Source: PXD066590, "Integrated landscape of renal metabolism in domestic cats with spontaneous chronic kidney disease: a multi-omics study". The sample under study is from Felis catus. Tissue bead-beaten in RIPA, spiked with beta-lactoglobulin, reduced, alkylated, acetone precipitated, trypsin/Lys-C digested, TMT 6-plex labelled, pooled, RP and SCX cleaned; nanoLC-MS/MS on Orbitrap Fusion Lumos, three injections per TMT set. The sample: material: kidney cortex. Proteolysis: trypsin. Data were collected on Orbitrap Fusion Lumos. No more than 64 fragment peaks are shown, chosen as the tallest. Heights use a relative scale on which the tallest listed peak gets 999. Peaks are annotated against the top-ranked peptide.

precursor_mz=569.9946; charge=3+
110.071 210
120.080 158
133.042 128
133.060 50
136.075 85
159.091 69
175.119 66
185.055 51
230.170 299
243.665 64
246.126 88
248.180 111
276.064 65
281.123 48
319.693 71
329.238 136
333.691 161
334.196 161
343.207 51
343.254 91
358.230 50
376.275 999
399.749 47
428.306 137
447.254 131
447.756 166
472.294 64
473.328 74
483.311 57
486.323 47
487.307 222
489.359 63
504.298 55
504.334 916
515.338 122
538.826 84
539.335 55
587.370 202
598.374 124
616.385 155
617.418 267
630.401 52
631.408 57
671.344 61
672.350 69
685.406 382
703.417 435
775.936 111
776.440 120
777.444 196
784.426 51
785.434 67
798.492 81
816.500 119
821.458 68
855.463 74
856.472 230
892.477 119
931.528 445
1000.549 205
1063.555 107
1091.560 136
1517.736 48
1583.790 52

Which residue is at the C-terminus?
Lysine, symbol K.

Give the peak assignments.
133.04 (immonium C(cam)); 230.17 (intact tag); 276.06 (int(DC(cam))); 329.24 (b1); 376.28 (y1); 428.31 (b2); 486.32 (y2-H2O); 487.31 (y2-NH3); 504.33 (y2); 515.34 (b3); 598.37 (b4-H2O); 616.39 (b4); 617.42 (y3); 685.41 (b5-H2O); 703.42 (b5); 777.44 (y4); 798.49 (b6-H2O); 816.50 (b6); 892.48 (y5); 931.53 (b7); 1091.56 (b8)

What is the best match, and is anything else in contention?
(tmt)-VVSTSLDC(cam)LQK(tmt)
Assignment confidence: 0.99

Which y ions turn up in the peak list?
y1, y2, y3, y4 and y5.

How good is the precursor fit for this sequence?
The theoretical value, m/z 569.9954, yields a relative error of -1.3 ppm.

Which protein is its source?
SEC7 domain-containing protein (ARFGEF2, A0ABI7ZQU6), residues 85 to 95.